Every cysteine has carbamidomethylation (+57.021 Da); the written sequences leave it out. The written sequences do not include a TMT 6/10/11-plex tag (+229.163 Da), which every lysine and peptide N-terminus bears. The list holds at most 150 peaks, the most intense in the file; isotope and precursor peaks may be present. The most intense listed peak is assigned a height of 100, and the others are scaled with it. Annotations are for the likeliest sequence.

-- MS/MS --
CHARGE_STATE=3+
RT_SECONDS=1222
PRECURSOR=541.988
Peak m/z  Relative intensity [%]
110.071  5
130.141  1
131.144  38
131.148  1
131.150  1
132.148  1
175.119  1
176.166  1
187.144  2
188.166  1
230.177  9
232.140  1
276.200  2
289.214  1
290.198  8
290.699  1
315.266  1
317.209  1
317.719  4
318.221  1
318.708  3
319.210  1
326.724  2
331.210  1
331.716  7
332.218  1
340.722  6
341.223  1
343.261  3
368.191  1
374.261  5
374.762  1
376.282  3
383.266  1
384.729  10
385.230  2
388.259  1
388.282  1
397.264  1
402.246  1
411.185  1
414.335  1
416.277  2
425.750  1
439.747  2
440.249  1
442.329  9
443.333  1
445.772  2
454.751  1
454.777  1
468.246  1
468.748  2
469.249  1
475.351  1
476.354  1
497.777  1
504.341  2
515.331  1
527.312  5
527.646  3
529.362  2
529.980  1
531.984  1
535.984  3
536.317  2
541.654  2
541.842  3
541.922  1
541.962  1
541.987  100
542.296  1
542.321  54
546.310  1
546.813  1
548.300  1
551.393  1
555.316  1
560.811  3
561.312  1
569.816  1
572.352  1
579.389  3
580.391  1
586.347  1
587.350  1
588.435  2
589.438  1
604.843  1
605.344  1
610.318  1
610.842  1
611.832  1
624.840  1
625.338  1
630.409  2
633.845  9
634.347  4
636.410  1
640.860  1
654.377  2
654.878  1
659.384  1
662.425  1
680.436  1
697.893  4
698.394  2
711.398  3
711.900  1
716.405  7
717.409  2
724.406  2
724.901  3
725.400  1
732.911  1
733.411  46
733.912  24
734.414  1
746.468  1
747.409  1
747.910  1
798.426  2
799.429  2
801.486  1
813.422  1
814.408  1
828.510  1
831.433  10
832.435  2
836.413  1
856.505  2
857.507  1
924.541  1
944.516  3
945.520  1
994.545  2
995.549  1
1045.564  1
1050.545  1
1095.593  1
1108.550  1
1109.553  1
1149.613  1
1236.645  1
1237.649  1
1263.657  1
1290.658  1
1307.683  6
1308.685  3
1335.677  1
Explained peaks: 175.119 -> y1+ +R | 232.140 -> y2+ +G | 331.210 -> y3+ +V | 402.246 -> y4+ +A | 515.331 -> y5+ +L | 572.352 -> y6+ +G | 659.384 -> y7+ +S | 716.405 -> y8+ +G | 831.433 -> y9+ +N(+0.98) | 944.516 -> y10+ +L | 1045.564 -> y11+ +T | 343.261 -> b1+ +L | 442.329 -> b2+ +V | 579.389 -> b3+ +H | 290.198 -> b3++ | 680.436 -> b4+ +T | 340.722 -> b4++ | 397.264 -> b5++ +L | 454.777 -> b6++ +N(+0.98) | 555.316 -> b9++ +GSG | 813.422 -> y9-H2O+ | 814.408 -> y9-NH3+ | 662.425 -> b4-H2O+ | 331.716 -> b4-H2O++ | 388.259 -> b5-H2O++ | 445.772 -> b6-H2O++ | 546.310 -> b9-H2O++ | 315.266 -> a1+ | 414.335 -> a2+ | 551.393 -> a3+ | 535.984 -> precursor-H2O+++ | 541.987 -> precursor+++ | 110.071 -> imm. H | 130.141 -> tag reporter | 131.144 -> tag reporter | 131.148 -> tag reporter | 131.150 -> tag reporter | 132.148 -> tag reporter isotope | 290.699 -> b3++ isotope | 332.218 -> b4-H2O++ isotope | 341.223 -> b4++ isotope | 443.333 -> b2+ isotope | 536.317 -> precursor-H2O+++ isotope | 542.321 -> precursor+++ isotope | 580.391 -> b3+ isotope | 717.409 -> y8+ isotope | 832.435 -> y9+ isotope | 945.520 -> y10+ isotope
Match: LVHTLN(+0.98)GSGLAVGR (high)
Modifications: deamidation on N6
Molecular formula: C68[13C]4H123N20[15N]O21
Share of listed intensity explained: 55%
Bond coverage: 13 of 13
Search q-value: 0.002
Source protein: Serine--tRNA ligase (serS, P0A8L3)
Protein's organism: Escherichia coli
Order taken from the database: none

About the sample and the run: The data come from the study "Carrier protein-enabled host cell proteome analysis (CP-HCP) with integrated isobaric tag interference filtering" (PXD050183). Organism(s): Escherichia coli. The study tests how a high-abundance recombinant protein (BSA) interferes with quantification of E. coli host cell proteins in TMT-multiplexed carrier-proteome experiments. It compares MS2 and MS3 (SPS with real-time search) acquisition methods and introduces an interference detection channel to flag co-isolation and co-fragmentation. Recorded for this sample: strain: DH5-alpha; material: cell lysate digest; medium: LB broth. The sample was digested using trypsin. Spectra were acquired by HCD fragmentation; the instrument was Orbitrap Fusion.